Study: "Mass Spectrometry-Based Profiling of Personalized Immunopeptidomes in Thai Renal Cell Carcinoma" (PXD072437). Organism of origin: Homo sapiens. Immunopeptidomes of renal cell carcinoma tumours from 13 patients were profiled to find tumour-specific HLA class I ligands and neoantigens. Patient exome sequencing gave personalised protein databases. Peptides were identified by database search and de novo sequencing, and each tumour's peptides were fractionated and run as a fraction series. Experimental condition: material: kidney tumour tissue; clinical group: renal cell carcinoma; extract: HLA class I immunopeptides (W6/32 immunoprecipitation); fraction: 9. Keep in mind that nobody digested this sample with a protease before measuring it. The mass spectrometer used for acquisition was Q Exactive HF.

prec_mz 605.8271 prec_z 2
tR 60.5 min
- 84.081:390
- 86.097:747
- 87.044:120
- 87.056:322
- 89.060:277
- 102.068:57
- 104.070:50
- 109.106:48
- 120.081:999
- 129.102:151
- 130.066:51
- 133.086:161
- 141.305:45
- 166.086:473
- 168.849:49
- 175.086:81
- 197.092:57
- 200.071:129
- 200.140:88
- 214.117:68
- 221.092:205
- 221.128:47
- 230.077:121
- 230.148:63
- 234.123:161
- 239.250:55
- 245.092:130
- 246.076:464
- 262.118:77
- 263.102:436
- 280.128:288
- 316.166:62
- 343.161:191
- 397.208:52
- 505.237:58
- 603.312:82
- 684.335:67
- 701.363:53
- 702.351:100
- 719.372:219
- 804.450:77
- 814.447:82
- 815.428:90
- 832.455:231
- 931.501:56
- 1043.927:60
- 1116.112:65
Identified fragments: 166.086 = y1 +F, 280.128 = y2 +N, 230.148 = b2 +KT, 719.372 = b6, 832.455 = b7 +L, 262.118 = y2-H2O, 263.102 = y2-NH3, 701.363 = b6-H2O, 702.351 = b6-NH3, 814.447 = b7-H2O, 815.428 = b7-NH3, 214.117 = VN internal, 230.077 = DN internal, 343.161 = IDN internal, 84.081 = immonium K-NH3, 86.097 = immonium L/I, 87.056 = immonium N, 120.081 = immonium F
Best match: KTFIDNLVNF
Assignment confidence: 50%
Next best: KTFLDNLVNF 50%
Mass alone cannot separate the I and L versions.
Observed mass: 1209.640 Da